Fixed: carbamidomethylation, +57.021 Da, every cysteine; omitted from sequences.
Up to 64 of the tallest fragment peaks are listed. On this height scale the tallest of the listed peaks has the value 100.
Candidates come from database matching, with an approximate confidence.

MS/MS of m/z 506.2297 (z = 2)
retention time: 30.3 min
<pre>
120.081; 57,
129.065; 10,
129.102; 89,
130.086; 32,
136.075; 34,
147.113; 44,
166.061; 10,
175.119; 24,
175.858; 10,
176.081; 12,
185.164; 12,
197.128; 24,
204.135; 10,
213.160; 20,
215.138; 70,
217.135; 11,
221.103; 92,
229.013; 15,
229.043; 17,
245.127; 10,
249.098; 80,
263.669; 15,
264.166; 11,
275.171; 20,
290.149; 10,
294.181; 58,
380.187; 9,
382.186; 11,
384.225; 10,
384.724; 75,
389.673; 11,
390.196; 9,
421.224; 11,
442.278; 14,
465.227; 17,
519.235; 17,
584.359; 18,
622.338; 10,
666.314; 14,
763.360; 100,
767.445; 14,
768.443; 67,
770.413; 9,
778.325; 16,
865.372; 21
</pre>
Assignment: (pyro)-QHPFEDGAK 0.99
Molecular formula: C45H62N12O15
Intensity explained: 45%
Cleavages seen: 6 of 8
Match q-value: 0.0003
Protein's organism: Homo sapiens
Precursor neutral mass: 1010.445 Da
Order not fixed by the main ion series: Q1-H2, G7-A8
Assigned peaks: 763.360 is y7, 221.103 is a2, 129.102 is y1-H2O, 249.098 is b2, 120.081 is immonium F, 147.113 is y1, 130.086 is y1-NH3, 275.171 is y3, 519.235 is y5, 666.314 is y6, 382.186 is y7++, 390.196 is y4

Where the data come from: The material is from Homo sapiens. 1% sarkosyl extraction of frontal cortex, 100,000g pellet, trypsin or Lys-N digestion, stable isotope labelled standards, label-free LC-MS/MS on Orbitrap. The protease used was trypsin. The instrument in this experiment was Orbitrap Eclipse; ions were fragmented by HCD.